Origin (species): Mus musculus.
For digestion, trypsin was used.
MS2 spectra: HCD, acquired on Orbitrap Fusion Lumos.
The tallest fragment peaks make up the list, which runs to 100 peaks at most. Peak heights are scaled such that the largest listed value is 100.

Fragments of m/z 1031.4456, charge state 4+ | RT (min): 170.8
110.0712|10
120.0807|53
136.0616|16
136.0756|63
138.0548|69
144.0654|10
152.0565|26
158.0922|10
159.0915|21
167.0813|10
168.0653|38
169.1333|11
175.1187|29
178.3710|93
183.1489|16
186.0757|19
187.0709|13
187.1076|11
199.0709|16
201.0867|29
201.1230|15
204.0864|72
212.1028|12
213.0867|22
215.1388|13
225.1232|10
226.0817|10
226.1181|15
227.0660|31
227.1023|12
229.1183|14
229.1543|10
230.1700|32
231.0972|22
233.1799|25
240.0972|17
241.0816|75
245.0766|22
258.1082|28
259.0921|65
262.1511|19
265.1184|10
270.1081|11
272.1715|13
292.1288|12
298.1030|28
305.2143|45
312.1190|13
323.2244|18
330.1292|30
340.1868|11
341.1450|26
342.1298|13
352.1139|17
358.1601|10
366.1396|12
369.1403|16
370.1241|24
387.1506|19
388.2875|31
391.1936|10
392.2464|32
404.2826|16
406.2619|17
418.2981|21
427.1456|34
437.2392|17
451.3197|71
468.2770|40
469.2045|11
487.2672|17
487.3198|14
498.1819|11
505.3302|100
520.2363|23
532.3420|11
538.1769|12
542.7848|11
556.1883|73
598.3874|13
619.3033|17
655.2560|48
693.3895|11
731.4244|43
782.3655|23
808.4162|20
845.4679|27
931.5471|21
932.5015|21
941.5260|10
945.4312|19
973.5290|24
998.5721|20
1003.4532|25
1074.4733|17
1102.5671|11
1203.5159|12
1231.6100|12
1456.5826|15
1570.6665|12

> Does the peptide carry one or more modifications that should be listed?
Yes, modified as follows: a TMTpro tag on the N-terminus, phosphorylation on S20 and phosphorylation on S21.

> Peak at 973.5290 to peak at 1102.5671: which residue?
Gap 129.0381: glutamate (E), residue mass 129.0426.

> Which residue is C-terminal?
R, that is, arginine.

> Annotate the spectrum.
505.33 b2, 136.08 Imm-Y, 120.08 Imm-F, 305.21 tag ion, 731.42 b4, 392.25 b1, 330.13 int(EEA), 175.12 y1, 845.47 b5, 341.15 int(PEN), 973.53 b6, 520.24 y4, 782.37 y6, 945.43 y7, 262.15 y2, 387.15 int(QEE), 619.30 y5, 437.24 int(PPIE), 1074.47 y8, 369.14 int(QEE-18), 487.32 b2-18, 312.12 int(EEA-18), 1231.61 b8, 1203.52 y9, 469.20 int(PENQ), 340.19 int(LPE), 1102.57 b7, 158.09 y1-17, 358.16 int(EEV), 391.19 y3

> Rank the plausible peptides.
- [TMTpro]-SLPENQEEAEEVFDPPIELS[Phospho]S[Phospho]DEEYYVEESR (almost certain, 99%)

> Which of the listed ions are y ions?
y1, y2, y3, y4, y5, y6, y7, y8 and y9.

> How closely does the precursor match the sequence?
Computed m/z 1031.4424, giving +3.1 ppm error.

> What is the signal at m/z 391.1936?
The ion at m/z 391.1936 is y3, corresponding to the last 3 residues (ESR), charge 1+.